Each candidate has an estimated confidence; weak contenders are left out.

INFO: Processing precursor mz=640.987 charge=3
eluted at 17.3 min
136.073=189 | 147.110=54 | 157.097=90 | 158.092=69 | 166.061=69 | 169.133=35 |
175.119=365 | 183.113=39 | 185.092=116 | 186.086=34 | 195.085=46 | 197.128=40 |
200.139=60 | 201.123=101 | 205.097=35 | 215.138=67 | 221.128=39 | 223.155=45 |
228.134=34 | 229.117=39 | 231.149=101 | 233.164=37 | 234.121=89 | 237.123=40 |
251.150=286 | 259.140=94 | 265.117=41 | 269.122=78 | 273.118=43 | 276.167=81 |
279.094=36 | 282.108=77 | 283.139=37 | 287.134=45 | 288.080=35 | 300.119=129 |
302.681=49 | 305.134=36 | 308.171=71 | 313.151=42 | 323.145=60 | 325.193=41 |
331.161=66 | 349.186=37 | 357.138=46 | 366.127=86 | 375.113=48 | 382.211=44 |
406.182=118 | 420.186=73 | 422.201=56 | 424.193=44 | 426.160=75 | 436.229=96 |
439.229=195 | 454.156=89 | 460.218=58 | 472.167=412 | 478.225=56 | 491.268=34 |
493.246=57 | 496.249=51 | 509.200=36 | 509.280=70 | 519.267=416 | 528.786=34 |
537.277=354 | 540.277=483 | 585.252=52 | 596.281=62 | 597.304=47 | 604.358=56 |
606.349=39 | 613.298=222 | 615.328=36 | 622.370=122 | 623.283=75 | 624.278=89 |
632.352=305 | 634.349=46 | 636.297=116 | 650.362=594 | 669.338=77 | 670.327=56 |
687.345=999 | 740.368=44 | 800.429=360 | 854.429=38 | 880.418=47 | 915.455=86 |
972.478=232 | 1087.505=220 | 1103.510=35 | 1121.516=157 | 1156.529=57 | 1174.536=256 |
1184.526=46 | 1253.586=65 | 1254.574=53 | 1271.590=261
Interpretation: IHGQTIPSDGDIFTYTR
Assignment confidence: 99%
Alternatives: none in contention
Chemical formula: C85H129N23O28
Intensity explained: 76%
Protein's organism: Mus musculus
Neutral mass: 1919.939 Da
Order not shown by the fragments: I1-H2
What each peak is: immonium Y = 136.07, int(PS-CO) = 157.10, y1-NH3 = 158.09, y1 = 175.12, int(PS) = 185.09, int(GQ) = 186.09, int(TI-H2O) = 197.13, int(DI-CO) = 201.12, int(TI) = 215.14, a2 = 223.16, int(DI) = 229.12, int(TY-CO) = 237.12, b2 = 251.15, y2-NH3 = 259.14, int(TY) = 265.12, int(GQT-H2O) = 269.12, y2 = 276.17, int(PSD-H2O) = 282.11, int(GQT) = 287.13, int(DGD) = 288.08, int(PSD) = 300.12, b3 = 308.17, int(HGQ) = 323.15, int(PSDG) = 357.14, int(SDGD) = 375.11, y3-NH3 = 422.20, int(HGQT) = 424.19, b4 = 436.23, y3 = 439.23, int(PSDGD) = 472.17, y8-NH3 2+ = 478.23, a5 = 509.28, b5-H2O = 519.27, b5 = 537.28, y4 = 540.28, int(PSDGDI) = 585.25, a6 = 622.37, b6-H2O = 632.35, y11 2+ = 636.30, b6 = 650.36, y5-H2O = 669.34, y5 = 687.35, y6 = 800.43, y7 = 915.46, y8 = 972.48, y9 = 1087.51, b11-H2O = 1103.51, b11 = 1121.52, y10-H2O = 1156.53, y10 = 1174.54, y11-H2O = 1253.59, y11 = 1271.59

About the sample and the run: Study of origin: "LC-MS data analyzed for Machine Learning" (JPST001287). Source organism: Mus musculus. Recorded for this sample: strain: C57BL/6; material: liver; health: healthy adult male; extract: tryptic and Lys-C peptides. Proteins were proteolysed with trypsin. MS/MS acquired on Q Exactive.